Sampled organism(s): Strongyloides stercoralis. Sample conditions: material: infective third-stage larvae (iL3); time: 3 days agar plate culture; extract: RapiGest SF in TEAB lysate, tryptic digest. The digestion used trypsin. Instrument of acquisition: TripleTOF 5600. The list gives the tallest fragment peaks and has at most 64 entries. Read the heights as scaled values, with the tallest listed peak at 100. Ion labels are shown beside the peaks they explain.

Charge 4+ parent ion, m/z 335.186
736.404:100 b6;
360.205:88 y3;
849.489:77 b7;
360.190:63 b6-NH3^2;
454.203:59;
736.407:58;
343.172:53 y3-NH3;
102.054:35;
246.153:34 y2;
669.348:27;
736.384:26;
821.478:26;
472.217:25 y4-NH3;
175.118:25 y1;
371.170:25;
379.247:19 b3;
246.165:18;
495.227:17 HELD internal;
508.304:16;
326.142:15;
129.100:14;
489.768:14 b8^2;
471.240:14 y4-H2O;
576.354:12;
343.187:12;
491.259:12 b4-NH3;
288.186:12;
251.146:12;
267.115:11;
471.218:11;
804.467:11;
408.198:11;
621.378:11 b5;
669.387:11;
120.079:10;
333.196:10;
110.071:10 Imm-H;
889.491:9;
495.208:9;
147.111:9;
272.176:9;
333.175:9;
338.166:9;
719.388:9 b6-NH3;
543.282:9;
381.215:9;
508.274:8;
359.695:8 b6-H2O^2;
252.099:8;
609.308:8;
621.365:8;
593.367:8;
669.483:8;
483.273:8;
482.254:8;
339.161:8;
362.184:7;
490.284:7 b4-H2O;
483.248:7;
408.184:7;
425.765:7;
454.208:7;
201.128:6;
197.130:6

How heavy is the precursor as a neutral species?
The calculation (m/z − 1.00728) × 4 returns 1336.715 Da.

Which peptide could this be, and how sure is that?
KLHELDLENAR
Estimated confidence: very high, 99%